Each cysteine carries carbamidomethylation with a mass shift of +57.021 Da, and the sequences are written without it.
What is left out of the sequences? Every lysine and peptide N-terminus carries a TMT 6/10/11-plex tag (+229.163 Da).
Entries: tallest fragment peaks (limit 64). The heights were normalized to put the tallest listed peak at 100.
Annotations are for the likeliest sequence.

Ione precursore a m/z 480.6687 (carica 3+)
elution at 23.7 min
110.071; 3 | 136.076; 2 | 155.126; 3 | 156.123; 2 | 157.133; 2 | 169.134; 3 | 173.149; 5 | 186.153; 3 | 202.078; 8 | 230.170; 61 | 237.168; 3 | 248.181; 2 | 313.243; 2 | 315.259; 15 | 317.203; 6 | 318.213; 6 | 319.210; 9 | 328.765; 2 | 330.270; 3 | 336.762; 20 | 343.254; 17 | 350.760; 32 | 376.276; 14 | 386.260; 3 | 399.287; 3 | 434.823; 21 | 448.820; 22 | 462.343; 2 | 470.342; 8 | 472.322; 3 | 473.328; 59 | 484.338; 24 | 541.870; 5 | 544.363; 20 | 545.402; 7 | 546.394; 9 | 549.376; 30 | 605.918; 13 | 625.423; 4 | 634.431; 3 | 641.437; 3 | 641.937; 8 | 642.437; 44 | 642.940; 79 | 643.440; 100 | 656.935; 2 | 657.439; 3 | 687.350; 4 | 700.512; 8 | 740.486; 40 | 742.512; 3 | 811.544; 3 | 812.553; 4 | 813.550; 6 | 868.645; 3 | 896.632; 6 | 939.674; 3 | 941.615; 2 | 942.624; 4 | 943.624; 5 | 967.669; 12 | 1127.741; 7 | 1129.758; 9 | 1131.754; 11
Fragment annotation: 230.17 -> whole tag, 237.17 -> y2^2, 315.26 -> a1, 343.25 -> b1, 350.76 -> b2^2, 376.28 -> y1, 399.29 -> b3^2, 448.82 -> b4^2, 473.33 -> y2, 484.34 -> b5^2, 544.36 -> y3, 549.38 -> y6^2, 625.42 -> y4-H2O, 643.44 -> y4, 700.51 -> b2, 740.49 -> y5, 896.63 -> b4, 939.67 -> a5, 967.67 -> b5
Top candidate: IKPVAPK
Reliability: 99%
Formula: C60[13C]12H125N12[15N]3O14 | Mass error: -0.1 ppm | Bond coverage: 6 of 6 | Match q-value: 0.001 | Source protein: Pyridoxamine 5'-phosphate oxidase (EU348_03595, A0A411DJ08) | Protein positions: 10-16

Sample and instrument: The material is from Chryseobacterium sp. P567. enzyme=trypsin. Fragmentation was carried out by HCD, with Orbitrap Exploris 480 as the instrument.